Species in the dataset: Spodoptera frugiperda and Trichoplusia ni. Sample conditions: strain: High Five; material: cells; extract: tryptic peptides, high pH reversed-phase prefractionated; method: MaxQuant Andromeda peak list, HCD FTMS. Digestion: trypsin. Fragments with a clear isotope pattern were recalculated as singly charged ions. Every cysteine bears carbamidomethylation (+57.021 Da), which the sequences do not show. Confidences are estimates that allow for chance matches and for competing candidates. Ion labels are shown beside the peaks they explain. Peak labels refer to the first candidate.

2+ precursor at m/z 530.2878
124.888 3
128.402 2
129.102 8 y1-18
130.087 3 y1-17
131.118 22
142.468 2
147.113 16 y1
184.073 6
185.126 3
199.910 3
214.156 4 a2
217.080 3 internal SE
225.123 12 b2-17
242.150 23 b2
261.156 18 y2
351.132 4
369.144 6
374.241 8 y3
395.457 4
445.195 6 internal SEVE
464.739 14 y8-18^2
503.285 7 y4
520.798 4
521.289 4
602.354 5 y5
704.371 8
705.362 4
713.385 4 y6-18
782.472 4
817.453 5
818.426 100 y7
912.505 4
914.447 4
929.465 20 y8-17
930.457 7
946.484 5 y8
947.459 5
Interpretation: LQSEVELNK [near certain]
Elemental formula: C45H78N12O17
Calculated mass: 1058.5608 Da
Error: +0.2 ppm
Explained intensity: 71%
Organism: Trichoplusia ni
Residues the ladder does not order: S3-E4